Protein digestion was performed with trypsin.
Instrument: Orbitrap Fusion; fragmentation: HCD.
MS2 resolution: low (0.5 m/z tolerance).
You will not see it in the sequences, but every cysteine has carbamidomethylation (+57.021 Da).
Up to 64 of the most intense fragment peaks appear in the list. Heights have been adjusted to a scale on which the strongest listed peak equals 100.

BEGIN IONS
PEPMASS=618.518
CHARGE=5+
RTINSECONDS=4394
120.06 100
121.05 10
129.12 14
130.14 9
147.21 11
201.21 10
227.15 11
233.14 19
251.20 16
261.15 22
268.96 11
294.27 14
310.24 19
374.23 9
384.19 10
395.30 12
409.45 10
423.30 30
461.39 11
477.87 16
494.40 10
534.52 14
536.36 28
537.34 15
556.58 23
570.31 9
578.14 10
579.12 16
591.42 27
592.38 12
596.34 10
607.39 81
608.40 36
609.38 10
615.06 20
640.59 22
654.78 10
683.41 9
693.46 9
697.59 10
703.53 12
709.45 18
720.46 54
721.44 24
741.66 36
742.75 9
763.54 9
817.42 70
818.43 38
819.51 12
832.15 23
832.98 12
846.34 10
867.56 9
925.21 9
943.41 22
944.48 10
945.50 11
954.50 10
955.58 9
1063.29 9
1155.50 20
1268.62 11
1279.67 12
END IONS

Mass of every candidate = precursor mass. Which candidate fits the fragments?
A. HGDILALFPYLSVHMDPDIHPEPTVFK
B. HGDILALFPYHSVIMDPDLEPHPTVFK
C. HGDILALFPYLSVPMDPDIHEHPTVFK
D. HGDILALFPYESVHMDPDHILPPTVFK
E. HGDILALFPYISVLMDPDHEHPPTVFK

Answer A: HGDILALFPYLSVHMDPDIHPEPTVFK. Per candidate, the matched b and y ions number 28 for A, 26 for B, 18 for C, 19 for D and 20 for E.

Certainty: 0.99
Labelled peaks: {"F immonium": 120.06, "y1-18": 129.12, "y1": 147.21, "b5^2": 268.96, "y2": 294.27, "b3": 310.24, "a4": 395.30, "y7^2": 409.45, "b4": 423.30, "y8^2": 477.87, "y4": 494.40, "y9^2": 534.52, "b5": 536.36, "y5": 591.42, "y5 isotope": 592.38, "b6": 607.39, "b6 isotope": 608.40, "precursor-18^5": 615.06, "y11^2": 640.59, "y6 or b7": 720.46, "y19^3": 741.66, "y13^2": 763.54, "y7": 817.42, "y7 isotope": 818.43, "y14^2": 832.15, "b8": 867.56, "y16^2": 925.21, "y18^2": 1063.29, "y11": 1279.67}